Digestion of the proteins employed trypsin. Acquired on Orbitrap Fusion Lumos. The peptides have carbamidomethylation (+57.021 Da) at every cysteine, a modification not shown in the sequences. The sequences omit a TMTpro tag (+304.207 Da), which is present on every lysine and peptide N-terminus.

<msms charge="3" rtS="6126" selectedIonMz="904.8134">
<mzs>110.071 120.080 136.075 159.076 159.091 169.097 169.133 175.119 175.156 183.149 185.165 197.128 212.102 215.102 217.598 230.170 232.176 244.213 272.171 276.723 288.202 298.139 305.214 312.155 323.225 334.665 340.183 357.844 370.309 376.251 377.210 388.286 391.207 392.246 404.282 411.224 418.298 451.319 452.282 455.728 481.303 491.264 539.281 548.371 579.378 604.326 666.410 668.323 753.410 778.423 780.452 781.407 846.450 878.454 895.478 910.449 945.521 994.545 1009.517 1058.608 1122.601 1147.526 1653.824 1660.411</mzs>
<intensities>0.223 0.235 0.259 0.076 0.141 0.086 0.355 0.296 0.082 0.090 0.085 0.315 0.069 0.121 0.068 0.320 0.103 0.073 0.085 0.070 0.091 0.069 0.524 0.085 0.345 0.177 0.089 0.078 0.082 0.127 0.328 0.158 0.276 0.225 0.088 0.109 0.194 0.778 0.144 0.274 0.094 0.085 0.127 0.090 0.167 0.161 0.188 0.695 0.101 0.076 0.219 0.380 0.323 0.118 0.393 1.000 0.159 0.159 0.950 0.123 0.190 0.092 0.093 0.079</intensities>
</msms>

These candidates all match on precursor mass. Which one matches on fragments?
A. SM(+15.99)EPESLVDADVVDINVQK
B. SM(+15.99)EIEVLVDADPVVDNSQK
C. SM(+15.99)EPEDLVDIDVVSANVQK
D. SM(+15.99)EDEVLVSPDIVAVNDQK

B. Compare the matched b and y ions: 5 for A, 13 for B, 5 for C and 5 for D.

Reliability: 0.99
Explained peaks: y1 451.319; y2 579.378; y3 666.410; y4 780.452; y5 895.478; y6 994.545; b1 392.246; b2 539.281; b3 668.323; b4 781.407; b5 910.449; b6 1009.517; b7 1122.601; y5-NH3 878.454; b3-CH4SO 604.326; b5-CH4SO 846.450; b6-CH4SO 945.521; b7-CH4SO 1058.608; a4 753.410; int PV-CO 169.133; int PV 197.128; int VD 215.102; int DPV 312.155; int DPVV 411.224; cleaved tag 305.214